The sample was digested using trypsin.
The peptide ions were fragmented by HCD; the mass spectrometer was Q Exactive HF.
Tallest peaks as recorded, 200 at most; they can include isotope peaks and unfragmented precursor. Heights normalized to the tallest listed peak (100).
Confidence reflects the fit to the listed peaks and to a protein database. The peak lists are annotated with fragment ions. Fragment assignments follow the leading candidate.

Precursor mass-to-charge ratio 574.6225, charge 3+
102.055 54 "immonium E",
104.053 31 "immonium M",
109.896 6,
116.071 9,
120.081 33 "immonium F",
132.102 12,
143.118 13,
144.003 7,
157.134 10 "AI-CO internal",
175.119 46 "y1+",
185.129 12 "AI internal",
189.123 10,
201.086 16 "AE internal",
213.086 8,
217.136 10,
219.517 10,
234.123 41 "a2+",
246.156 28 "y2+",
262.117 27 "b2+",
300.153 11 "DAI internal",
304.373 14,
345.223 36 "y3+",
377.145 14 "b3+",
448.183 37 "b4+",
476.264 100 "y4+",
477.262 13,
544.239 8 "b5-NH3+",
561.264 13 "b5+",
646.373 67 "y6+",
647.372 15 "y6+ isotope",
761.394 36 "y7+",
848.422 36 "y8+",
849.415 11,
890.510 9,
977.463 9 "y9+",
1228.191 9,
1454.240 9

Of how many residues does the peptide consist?
Residues: 16.

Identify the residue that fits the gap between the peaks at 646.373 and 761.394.
The observed gap, 115.021, agrees with the residue mass of aspartate (D), 115.027.

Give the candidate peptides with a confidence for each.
{"NFDAILAESDGIMVAR": 0.99}

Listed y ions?
y1, y2, y3, y4, y6, y7, y8 and y9.